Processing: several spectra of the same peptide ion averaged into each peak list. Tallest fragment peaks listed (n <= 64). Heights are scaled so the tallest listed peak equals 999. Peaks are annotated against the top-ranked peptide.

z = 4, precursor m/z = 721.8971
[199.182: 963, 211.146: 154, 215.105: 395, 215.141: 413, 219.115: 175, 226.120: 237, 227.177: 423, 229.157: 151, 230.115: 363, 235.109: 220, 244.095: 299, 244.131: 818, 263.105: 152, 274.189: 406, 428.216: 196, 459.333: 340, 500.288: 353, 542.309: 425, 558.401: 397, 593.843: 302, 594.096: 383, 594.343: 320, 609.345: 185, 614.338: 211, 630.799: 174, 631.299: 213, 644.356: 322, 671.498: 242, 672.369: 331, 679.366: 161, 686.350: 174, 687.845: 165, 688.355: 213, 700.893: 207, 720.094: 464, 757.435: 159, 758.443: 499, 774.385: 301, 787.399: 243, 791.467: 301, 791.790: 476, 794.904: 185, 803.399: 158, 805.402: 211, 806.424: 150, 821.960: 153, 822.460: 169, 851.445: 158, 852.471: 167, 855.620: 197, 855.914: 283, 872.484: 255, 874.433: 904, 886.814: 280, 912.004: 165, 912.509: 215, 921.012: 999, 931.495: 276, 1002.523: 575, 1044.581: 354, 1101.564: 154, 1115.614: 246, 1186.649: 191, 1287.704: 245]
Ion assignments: 199.18 = a2, 211.15 = internal IP, 215.14 = internal LT, 219.12 = internal FA, 227.18 = b2, 244.10 = internal DQ, 244.13 = internal DK, 274.19 = y2, 500.29 = y4, 614.34 = y17^3, 644.36 = y12^2, 672.37 = y6, 700.89 = y13^2, 757.44 = y14^2, 787.40 = y7, 803.40 = b7, 821.96 = y15^2, 822.46 = y15^2 iso1, 872.48 = y16^2, 874.43 = y8, 886.81 = y24^3, 912.00 = y17-18^2, 912.51 = y17-17^2, 921.01 = y17^2, 931.50 = b8, 1002.52 = y9, 1044.58 = b9, 1115.61 = y10, 1186.65 = y11, 1287.70 = y12
Peptide matches:
1. LLDQFADKIPTELLTALKSDATPEVR (0.99)
Calculated monoisotopic mass: 2883.5593 Da

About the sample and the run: organism=Escherichia coli. The method of fragmentation was HCD.